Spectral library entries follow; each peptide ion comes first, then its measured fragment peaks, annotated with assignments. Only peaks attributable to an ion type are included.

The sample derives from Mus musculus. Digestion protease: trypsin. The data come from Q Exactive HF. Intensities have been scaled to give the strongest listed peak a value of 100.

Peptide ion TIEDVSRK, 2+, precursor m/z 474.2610
130.086	5	y1-NH3
147.113	10	y1
187.144	100	a2
215.139	16	b2
245.077	3	internal ED
358.189	5	y6-H2O(2+)
390.246	6	y3
489.314	16	y4
604.342	18	y5
715.372	10	y6-H2O
716.361	3	y6-NH3
733.383	68	y6
801.410	2	b7
ID confidence: 99%

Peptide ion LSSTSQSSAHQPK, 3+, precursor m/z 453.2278
130.086	19	y1-NH3
147.112	28	y1
161.091	25	internal ST-CO
171.076	31	internal ST-H2O
173.128	63	a2
189.087	29	internal ST
201.123	44	b2
216.097	28	internal SQ
226.154	16	y2-H2O
244.165	80	y2
266.124	29	internal HQ
337.161	14	internal AHQ
354.213	23	y3-H2O
355.196	26	y3-NH3
372.223	16	y3
424.191	13	internal SAHQ
433.211	19	y8-NH3(2+)
485.239	31	y9(2+)
509.283	21	y4
526.757	16	y10-H2O(2+)
535.764	16	y10(2+)
579.279	20	y11(2+)
580.319	17	y5
622.795	17	y12(2+)
667.350	38	y6
754.382	100	y7
865.414	22	y8-NH3
882.441	26	y8
969.473	42	y9
ID confidence: 99%